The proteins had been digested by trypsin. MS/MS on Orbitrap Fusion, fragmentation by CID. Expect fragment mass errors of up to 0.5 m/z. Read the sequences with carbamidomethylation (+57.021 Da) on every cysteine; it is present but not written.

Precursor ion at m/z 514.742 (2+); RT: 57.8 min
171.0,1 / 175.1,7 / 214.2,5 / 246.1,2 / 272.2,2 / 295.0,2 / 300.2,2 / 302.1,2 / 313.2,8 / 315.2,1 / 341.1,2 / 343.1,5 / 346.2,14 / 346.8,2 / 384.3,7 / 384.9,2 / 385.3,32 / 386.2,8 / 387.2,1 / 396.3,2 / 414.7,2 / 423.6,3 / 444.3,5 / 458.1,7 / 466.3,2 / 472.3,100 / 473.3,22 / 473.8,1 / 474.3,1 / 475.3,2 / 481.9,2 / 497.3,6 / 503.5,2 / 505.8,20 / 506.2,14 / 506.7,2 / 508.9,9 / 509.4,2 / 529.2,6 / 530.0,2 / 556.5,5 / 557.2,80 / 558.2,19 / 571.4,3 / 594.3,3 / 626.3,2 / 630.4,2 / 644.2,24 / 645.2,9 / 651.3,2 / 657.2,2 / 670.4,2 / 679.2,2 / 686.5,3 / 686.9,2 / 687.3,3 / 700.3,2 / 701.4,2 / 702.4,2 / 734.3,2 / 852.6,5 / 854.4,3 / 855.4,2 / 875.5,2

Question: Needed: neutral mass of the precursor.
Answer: Computed: 1027.469 Da. Method: (m/z − 1.00728) × 2.

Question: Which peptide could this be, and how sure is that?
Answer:
1. (-17.03)-QACDVSPIR - confident

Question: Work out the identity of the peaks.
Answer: y4 = 472.3 | b5 = 557.2 | y3 = 385.3 | b6 = 644.2 | y4 isotope = 473.3 | precursor-H2O^2 = 505.8 | b5 isotope = 558.2 | b6 isotope = 645.2 | y3 isotope = 386.2 | b4 = 458.1 | y1 = 175.1 | a5 = 529.2 | b3 = 343.1 | y5 = 571.4 | y6 = 686.5 | b8 = 854.4 | b8 isotope = 855.4

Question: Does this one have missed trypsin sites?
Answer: No, none.

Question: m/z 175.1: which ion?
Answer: The ion observed at m/z 175.1 is y1. It represents the last residue (R), charge 1+.

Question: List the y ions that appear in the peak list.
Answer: y1, y3, y4, y5 and y6.